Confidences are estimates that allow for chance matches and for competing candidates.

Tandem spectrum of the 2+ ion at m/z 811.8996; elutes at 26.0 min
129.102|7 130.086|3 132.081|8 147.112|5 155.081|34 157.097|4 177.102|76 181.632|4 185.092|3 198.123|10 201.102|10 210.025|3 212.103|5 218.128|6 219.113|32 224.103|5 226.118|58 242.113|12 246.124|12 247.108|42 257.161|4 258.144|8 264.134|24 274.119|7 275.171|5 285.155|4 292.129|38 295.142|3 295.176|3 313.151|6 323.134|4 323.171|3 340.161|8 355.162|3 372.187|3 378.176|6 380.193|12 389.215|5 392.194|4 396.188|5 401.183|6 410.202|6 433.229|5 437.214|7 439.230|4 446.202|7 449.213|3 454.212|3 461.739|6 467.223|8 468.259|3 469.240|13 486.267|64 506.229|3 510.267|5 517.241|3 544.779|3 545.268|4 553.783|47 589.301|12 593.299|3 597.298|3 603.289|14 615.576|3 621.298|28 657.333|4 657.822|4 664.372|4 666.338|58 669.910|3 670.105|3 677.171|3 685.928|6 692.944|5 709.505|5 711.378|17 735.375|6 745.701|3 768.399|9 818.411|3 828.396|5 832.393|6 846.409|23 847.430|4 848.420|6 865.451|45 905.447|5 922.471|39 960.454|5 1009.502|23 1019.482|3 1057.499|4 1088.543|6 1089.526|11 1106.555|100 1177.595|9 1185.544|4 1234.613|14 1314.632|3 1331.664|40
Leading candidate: (+57.02)-FSPGAPSGPGPQPNQK (70%)
Observed mass: 1621.785 Da
Identified fragments:
ion	m/z
y1-H2O	129.102
y1-NH3	130.086
y1	147.112
internal-PG	155.081
internal-SP-CO	157.097
a1	177.102
internal-SP	185.092
internal-PQ-CO	198.123
internal-PN	212.103
internal-SPG-H2O	224.103
internal-PQ	226.118
internal-SPG	242.113
y2-H2O	257.161
y2-NH3	258.144
a2	264.134
b2-H2O	274.119
y2	275.171
b2	292.129
internal-SPGA	313.151
internal-PQP	323.171
internal-QPN	340.161
y3-NH3	372.187
internal-PGPQ	380.193
y3	389.215
internal-PSGPG	396.188
internal-PGAPS	410.202
y8++	433.229
internal-PQPN	437.214
b4	446.202
y9++	461.739
internal-PGAPSG	467.223
y4-H2O	468.259
y4-NH3	469.240
y4	486.267
b5	517.241
y11-H2O++	544.779
y11-NH3++	545.268
y11++	553.783
y12++	589.301
y5-NH3	597.298
y14-H2O++	657.333
y14-NH3++	657.822
y14++	666.338
y6	711.378
y7	768.399
y8-NH3	848.420
y8	865.451
y9-NH3	905.447
y9	922.471
y10	1009.502
y11-H2O	1088.543
y11-NH3	1089.526
y11	1106.555
y12	1177.595
y13	1234.613
y14-NH3	1314.632
y14	1331.664

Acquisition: The sample analysed here came from Mus musculus. Sample conditions: material: keratinocytes; genotype: Cre-inducible TurboID-MAP3K1 transgenic. Peptides were produced with trypsin as the protease. Spectra were acquired by HCD fragmentation; the instrument was Orbitrap Eclipse.